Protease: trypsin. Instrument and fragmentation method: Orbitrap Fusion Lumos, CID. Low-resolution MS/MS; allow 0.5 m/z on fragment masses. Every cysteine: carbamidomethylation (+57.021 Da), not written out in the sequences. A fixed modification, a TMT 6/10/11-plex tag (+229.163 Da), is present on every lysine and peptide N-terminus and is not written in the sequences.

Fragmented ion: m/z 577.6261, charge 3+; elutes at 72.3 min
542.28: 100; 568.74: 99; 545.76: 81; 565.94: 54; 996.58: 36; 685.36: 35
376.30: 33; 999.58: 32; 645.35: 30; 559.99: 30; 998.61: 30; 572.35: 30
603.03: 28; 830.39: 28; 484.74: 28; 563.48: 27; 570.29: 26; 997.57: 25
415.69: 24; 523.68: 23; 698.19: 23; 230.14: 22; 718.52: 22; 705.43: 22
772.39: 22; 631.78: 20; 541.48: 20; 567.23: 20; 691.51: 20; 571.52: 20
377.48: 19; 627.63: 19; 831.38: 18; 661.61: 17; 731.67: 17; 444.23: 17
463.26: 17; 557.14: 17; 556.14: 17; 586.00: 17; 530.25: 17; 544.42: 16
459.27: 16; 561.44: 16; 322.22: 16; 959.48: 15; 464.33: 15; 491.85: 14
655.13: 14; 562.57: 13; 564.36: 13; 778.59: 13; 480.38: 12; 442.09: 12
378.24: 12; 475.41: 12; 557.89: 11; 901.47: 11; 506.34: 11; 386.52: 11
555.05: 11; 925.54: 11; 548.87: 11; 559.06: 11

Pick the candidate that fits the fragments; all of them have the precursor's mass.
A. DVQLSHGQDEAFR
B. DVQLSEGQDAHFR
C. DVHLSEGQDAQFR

Result: B, DVQLSEGQDAHFR.

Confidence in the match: 99%
Identified fragments: 230.14 y3 2+, 322.22 y2, 415.69 y7 2+, 444.23 b2, 459.27 y3, 480.38 y8 2+, 523.68 y9 2+, 530.25 y4, 572.35 b3, 645.35 y5, 685.36 b4, 705.43 b11 2+, 772.39 b5, 830.39 y7, 831.38 y7 13C, 901.47 b6, 959.48 y8